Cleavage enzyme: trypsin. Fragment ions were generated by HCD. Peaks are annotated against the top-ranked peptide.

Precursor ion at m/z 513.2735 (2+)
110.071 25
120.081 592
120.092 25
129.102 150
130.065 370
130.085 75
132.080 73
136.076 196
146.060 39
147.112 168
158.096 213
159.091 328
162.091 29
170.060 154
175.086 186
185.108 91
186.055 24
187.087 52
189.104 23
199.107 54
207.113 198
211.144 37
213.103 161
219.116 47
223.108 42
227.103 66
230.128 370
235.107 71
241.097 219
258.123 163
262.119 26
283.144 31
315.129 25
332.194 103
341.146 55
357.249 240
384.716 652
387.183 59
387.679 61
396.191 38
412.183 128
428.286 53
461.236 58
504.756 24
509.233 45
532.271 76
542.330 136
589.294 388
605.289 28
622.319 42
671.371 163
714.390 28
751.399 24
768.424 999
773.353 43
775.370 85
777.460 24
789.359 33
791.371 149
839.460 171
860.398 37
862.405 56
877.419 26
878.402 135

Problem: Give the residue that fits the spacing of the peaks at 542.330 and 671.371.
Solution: A difference of 129.041 is observed; it matches glutamate (E), residue mass 129.043.

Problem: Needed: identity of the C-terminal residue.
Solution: K (lysine).

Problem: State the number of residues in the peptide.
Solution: 9 residues in total.

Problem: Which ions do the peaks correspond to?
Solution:
| m/z | ion |
|---|---|
| 147.112 | y1 +K |
| 357.249 | y3 +PL |
| 428.286 | y4 +A |
| 542.330 | y5 +N |
| 671.371 | y6 +E |
| 768.424 | y7 +P |
| 384.716 | y7^2+ |
| 839.460 | y8 +A |
| 258.123 | b2 +WA |
| 129.102 | y1-H2O |
| 130.085 | y1-NH3 |
| 751.399 | y7-NH3 |
| 862.405 | b8-NH3 |
| 230.128 | a2 |
| 504.756 | precursor-NH3^2+ |
| 199.107 | internal PE-CO |
| 211.144 | internal PL |
| 227.103 | internal PE |
| 315.129 | internal ENA |
| 341.146 | internal PEN |
| 412.183 | internal APEN |
| 509.233 | internal PENAP |
| 622.319 | internal PENAPL |
| 159.091 | imm(W) |

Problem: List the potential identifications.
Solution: WAPENAPLK
Confidence: very high
Alternative assignments: none in contention